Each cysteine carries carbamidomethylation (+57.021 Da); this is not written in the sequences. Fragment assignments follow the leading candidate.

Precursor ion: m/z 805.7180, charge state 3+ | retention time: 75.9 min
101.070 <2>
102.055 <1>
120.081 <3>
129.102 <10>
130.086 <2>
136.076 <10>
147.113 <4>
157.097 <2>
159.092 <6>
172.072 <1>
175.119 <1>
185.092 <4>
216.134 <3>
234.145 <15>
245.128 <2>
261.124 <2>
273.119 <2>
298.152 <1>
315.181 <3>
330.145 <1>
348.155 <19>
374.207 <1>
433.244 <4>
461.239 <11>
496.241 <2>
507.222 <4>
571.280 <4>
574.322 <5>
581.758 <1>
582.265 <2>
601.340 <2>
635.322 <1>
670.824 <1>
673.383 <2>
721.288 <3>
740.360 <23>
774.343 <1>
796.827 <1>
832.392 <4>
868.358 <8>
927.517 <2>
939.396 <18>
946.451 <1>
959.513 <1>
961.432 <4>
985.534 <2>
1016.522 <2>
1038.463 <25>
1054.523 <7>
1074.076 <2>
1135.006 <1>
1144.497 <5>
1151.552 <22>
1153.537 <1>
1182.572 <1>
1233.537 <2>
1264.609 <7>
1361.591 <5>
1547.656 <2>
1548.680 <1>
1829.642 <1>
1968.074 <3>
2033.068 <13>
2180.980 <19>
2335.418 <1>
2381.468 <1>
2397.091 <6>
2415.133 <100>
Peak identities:
147.113 → y1 +K
234.145 → y2 +S
496.241 → y4 +FD
740.360 → y6 +PF
1054.523 → y8 +WK
1182.572 → y9 +Q
670.824 → y11^2 +SA
571.280 → b5
832.392 → b7 +FN
961.432 → b8 +E
581.758 → b10^2 +NS
1233.537 → b11 +A
1361.591 → b12 +Q
1547.656 → b13 +W
774.343 → b13^2
1135.006 → b19^2
129.102 → y1-H2O
130.086 → y1-NH3
216.134 → y2-H2O
1144.497 → b10-H2O
2415.133 → parent
273.119 → internal-NSA
507.222 → internal-PFFD
101.070 → imm. Q
102.055 → imm. E
120.081 → imm. F
159.092 → imm. W
Sequence: GLREDFNENSAQWKPFFDSK - confident
Elemental formula: C109H155N29O34 | Calculated monoisotopic mass: 2414.1291 Da | Explained intensity: 50% | Bond coverage: 12 of 19 | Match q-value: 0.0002 | Protein's organism: Drosophila melanogaster | Measured neutral mass: 2414.132 Da | Order not shown by the fragments: G1-D5, F6-N7, P15-F16, F17-D18
Looks chimeric with: SPYIIVAFQECER/2 at m/z 806.40, with y1 175.119, b2 185.092, b3 348.155, b4 461.239, b5 574.322, b6 673.383, y5 721.288, y6 868.358, y7 939.396, y8 1038.463, y9 1151.552

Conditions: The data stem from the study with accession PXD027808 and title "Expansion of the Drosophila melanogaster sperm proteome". The sample analysed here came from Drosophila melanogaster. Cleaved with trypsin. Data were collected on Q Exactive.